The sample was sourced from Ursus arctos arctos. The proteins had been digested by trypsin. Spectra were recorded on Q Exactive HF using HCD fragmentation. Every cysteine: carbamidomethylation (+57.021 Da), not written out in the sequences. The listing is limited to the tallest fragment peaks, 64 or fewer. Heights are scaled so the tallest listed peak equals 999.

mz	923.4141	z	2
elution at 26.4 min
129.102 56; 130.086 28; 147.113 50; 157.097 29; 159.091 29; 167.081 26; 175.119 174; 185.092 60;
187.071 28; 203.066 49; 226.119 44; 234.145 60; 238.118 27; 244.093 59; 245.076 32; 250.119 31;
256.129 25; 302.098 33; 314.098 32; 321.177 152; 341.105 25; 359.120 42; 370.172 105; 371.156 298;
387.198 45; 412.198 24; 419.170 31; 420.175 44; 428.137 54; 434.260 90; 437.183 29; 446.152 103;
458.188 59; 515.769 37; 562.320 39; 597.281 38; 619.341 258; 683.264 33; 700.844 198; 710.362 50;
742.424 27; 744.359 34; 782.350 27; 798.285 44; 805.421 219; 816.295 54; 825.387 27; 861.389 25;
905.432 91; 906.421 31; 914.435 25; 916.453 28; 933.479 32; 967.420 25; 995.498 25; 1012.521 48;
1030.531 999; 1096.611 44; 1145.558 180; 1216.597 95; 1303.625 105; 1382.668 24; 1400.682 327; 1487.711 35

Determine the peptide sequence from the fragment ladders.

At charge 2+, a precursor m/z of 923.4141 gives a neutral mass of 1844.814 Da.

y fragments, read from the C-terminus, starting with one water and one proton (19.018):
y1 147.113: +128.095 = K
y2 234.145: +87.032 = S
y3 321.177: +87.032 = S
y4 434.260: +113.083 = L/I
y5 562.320: +128.060 = Q
y6 619.341: +57.021 = G
y7 805.421: +186.080 = W
y8 933.479: +128.058 = Q
y9 1030.531: +97.052 = P
y10 1145.558: +115.027 = D
y11 1216.597: +71.039 = A
y12 1303.625: +87.028 = S
y13 1400.682: +97.057 = P
y14 1487.711: +87.029 = S
From the last y ion up to MH+: 358.11 = an open gap

Take a proton (1.007) as the start and read the b series from the N-terminus:
b? 244.093: +243.086 = a gap, perhaps D + Q, or E + N, or G + W
b? 359.120: +115.027 = D
b? 446.152: +87.032 = S
b? 816.295: +370.143 = an open gap

What the steps support is (243.086 Da)DSPSADPQWGQLSSK; they leave the rest open. L stands for leucine or isoleucine, which have the same mass.

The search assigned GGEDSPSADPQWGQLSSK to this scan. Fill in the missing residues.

Gap 243.086 -> GGE (243.086)
Peptide mass: 1844.818 Da (calculated).

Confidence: near certain
Explained peaks: y1-H2O = 129.10; y1-NH3 = 130.09; y1 = 147.11; SP-CO internal = 157.10; imm. W = 159.09; SP-H2O internal = 167.08; SP internal = 185.09; GE internal = 187.07; DS internal = 203.07; PQ internal = 226.12; y2 = 234.15; PSA-H2O internal = 238.12; b3 = 244.09; ED internal = 245.08; PSA internal = 256.13; GED internal = 302.10; y3 = 321.18; b4 = 359.12; PSAD internal = 371.16; PQW internal = 412.20; b5-H2O = 428.14; y4 = 434.26; b5 = 446.15; y9++ = 515.77; y5 = 562.32; PQWGQ internal = 597.28; y6 = 619.34; b8-H2O = 683.26; y13++ = 700.84; PQWGQL internal = 710.36; y14++ = 744.36; b9-H2O = 798.29; y7 = 805.42; b9 = 816.30; y8-NH3 = 916.45; y8 = 933.48; y9-H2O = 1012.52; y9 = 1030.53; y10 = 1145.56; y11 = 1216.60; y12 = 1303.63; y13-H2O = 1382.67; y13 = 1400.68; y14 = 1487.71